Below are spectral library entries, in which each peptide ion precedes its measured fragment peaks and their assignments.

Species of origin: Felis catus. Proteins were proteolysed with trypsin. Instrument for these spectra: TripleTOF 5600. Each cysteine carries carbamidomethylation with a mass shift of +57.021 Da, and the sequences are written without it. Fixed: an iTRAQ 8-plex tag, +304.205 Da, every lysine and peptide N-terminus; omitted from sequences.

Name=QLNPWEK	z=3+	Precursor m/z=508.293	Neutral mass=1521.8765
- 110.073: 41
- 125.074: 13
- 129.104: 15
- 130.067: 13
- 136.077: 21
- 139.087: 15
- 141.096: 15
- 143.100: 12
- 145.108: 15
- 147.112: 19
- 153.111: 29
- 159.093: 26 = imm. W
- 162.094: 14
- 163.098: 16
- 170.062: 12
- 175.120: 27
- 201.184: 45
- 203.186: 24
- 205.192: 20
- 219.195: 32
- 221.196: 21
- 223.203: 15
- 256.148: 29
- 284.142: 19
- 305.211: 28 = intact tag
- 362.230: 13
- 433.265: 100 = b1
- 433.280: 37
- 434.245: 52
- 451.315: 59 = y1
- 546.344: 20
- 547.327: 21
- 547.350: 23
- 562.345: 23 = y2-H2O
- 580.358: 33 = y2
- 604.351: 12
- 615.373: 12
- 660.371: 19
- 660.401: 77 = b3
- 791.263: 12
END
Confidence in the match: fairly confident

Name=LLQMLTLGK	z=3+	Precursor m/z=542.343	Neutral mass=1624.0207
- 104.055: 12 = imm. M
- 110.069: 10
- 136.077: 12
- 139.085: 13
- 141.095: 15
- 143.113: 10
- 147.108: 10
- 149.118: 14
- 158.095: 10
- 159.101: 11
- 163.101: 10
- 183.150: 10
- 187.145: 13
- 201.186: 21
- 205.190: 18
- 219.195: 22
- 221.191: 13
- 223.202: 22
- 227.120: 12
- 305.210: 15
- 377.152: 13
- 418.290: 100 = b1
- 419.313: 10
- 451.312: 16 = y1
- 508.321: 31
- 508.344: 52 = y2
- 531.370: 31
- 531.392: 22 = b2
- 548.414: 13
- 621.408: 12
- 621.434: 10 = y3
- 631.410: 10
- 659.409: 14
- 659.427: 54
- 659.448: 32 = b3
- 722.451: 11
- 722.483: 10 = y4
- 790.467: 27 = b4
- 790.505: 21
- 986.560: 10
END
Confidence in the match: confident

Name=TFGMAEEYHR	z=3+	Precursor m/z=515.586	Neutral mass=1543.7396
- 104.051: 15 = imm. M
- 110.070: 100 = imm. H
- 129.101: 66
- 130.086: 21
- 136.075: 37 = imm. Y
- 147.112: 22
- 153.108: 12
- 158.084: 17
- 160.087: 11
- 162.093: 11
- 175.118: 40 = y1
- 201.181: 12
- 219.149: 8
- 219.192: 9
- 246.124: 28
- 247.109: 15
- 252.146: 14
- 274.117: 18
- 295.153: 12 = y2-NH3
- 301.131: 10 = int(YH)
- 303.204: 15
- 312.179: 11 = y2
- 361.199: 8
- 362.231: 16
- 376.248: 11
- 388.249: 41
- 406.258: 28 = b1
- 475.244: 28 = y3
- 553.328: 11 = b2
- 604.281: 27 = y4
- 610.346: 68 = b3
- 610.374: 13
- 733.320: 22 = y5
- 733.350: 11
- 741.389: 14 = b4
- 742.298: 10
- 804.344: 13
- 804.369: 19 = y6
- 804.394: 11
- 855.363: 9
END
Confidence in the match: confident